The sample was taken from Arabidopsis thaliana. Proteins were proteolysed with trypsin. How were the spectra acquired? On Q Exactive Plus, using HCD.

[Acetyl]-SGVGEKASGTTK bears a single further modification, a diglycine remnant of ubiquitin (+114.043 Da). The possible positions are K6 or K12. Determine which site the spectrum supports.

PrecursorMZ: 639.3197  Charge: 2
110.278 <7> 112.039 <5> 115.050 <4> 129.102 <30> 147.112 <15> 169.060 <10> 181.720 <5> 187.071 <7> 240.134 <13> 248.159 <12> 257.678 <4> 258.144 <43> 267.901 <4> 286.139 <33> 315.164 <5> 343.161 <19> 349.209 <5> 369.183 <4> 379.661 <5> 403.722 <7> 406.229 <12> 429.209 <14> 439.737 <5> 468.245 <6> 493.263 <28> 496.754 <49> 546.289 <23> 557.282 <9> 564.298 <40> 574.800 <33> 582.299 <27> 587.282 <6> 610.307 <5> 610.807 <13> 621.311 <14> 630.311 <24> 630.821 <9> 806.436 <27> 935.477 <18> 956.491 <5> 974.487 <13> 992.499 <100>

The modification must be on K6, not on K12, to fit y1 at 147.112, y5 at 493.263 and y6 at 564.298. Result: site K6, [Acetyl]-SGVGEK[GG]ASGTTK.

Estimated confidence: confident, 99%
What each peak is: 129.102 [y1-18], 147.112 [y1], 169.060 [b2-18], 187.071 [b2], 248.159 [y2], 258.144 [a3], 286.139 [b3], 315.164 [a4], 343.161 [b4], 349.209 [y3], 403.722 [y7^2], 406.229 [y4], 429.209 [int GEK[GG]], 468.245 [y8^2], 493.263 [y5], 496.754 [y9^2], 546.289 [y10^2], 564.298 [y6], 574.800 [y11^2], 630.311 [parent-18^2], 806.436 [y7], 935.477 [y8], 974.487 [y9-18], 992.499 [y9]